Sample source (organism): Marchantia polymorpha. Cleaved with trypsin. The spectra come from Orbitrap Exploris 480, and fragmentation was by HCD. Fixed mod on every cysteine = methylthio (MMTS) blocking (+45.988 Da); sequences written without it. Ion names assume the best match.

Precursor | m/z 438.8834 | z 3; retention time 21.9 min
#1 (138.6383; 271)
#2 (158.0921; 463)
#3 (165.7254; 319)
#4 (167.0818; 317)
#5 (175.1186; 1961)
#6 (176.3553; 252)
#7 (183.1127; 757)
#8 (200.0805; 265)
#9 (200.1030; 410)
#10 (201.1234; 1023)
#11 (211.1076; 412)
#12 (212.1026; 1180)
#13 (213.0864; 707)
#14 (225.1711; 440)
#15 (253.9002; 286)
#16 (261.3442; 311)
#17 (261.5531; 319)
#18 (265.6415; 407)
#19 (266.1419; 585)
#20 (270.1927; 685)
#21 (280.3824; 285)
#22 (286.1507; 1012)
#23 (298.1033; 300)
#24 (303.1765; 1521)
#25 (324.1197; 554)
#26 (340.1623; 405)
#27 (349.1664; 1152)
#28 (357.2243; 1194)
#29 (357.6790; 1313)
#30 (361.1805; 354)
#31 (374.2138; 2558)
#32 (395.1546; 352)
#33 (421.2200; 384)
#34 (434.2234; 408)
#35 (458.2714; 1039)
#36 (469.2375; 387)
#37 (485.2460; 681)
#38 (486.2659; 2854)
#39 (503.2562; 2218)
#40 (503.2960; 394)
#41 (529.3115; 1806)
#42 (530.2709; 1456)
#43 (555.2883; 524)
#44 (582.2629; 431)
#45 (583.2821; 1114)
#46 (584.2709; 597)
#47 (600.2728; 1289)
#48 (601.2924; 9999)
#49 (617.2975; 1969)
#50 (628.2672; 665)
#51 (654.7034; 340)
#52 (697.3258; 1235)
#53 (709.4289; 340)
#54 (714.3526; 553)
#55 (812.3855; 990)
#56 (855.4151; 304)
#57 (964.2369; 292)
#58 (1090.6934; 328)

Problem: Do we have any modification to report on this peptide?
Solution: No, none.

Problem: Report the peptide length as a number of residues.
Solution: Length: 11 residues.

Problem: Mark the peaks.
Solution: 601.2924 (b5); 486.2659 (b4); 374.2138 (y3); 503.2562 (y4); 617.2975 (y5); 175.1186 (y1); 303.1765 (y2); 357.6790 (y6 2+); 600.2728 (y5-NH3); 697.3258 (y6-NH3); 357.2243 (b3); 212.1026 (PN internal); 349.1664 (y6-NH3 2+); 583.2821 (b5-H2O); 458.2714 (a4); 201.1234 (LS internal); 286.1507 (y2-NH3); 812.3855 (b7); 183.1127 (LS-H2O internal); 213.0864 (DP internal); 270.1927 (b2); 485.2460 (y4-H2O); 584.2709 (b5-NH3); 714.3526 (y6); 158.0921 (y1-NH3); 200.1030 (AQ internal); 469.2375 (b4-NH3)

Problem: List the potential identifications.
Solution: RLSEDPNEAQR
Probability: 99%

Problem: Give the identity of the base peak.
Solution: The ion b5 accounts for m/z 601.2924: the first 5 residues (RLSED), charge 1+.